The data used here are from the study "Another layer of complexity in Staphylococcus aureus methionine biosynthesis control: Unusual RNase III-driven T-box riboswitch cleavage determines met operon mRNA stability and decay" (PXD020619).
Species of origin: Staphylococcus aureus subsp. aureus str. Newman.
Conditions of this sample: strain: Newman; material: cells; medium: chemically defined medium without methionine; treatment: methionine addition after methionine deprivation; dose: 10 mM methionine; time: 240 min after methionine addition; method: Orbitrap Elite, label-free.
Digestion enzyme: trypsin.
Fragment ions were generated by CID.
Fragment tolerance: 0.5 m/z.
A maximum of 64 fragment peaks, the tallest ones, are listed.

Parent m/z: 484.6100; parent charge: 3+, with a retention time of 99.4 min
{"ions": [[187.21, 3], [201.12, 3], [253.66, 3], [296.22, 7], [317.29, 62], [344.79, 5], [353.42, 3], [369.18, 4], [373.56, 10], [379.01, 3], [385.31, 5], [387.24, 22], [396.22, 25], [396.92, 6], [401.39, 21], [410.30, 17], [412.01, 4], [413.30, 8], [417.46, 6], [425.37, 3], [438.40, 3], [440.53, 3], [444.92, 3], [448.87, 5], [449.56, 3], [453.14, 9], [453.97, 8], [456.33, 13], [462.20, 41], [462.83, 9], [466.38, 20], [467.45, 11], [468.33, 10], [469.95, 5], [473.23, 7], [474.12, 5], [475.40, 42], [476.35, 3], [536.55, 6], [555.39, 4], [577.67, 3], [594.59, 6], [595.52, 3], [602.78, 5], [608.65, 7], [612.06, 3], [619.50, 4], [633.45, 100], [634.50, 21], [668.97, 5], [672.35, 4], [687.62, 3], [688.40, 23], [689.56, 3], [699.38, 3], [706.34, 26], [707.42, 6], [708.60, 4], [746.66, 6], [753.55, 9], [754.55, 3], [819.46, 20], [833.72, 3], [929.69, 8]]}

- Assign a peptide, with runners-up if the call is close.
  FDKDISIPYILK, 99%

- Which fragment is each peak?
  317.29 (y(5) 2+); 373.56 (y(3) or y(6) 2+); 401.39 (b(7)-H2O 2+); 410.30 (b(7) 2+); 417.46 (y(7) 2+); 619.50 (b(5)); 633.45 (y(5)); 634.50 (y(5) iso1); 688.40 (b(6)-H2O); 689.56 (b(6)-H2O iso1); 706.34 (b(6)); 707.42 (b(6) iso1); 746.66 (y(6)); 819.46 (b(7)); 929.69 (y(8)-NH3)

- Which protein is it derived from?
  isochorismate synthase (NWMN_0912, A0A0H3KFK7), residues 220 to 231.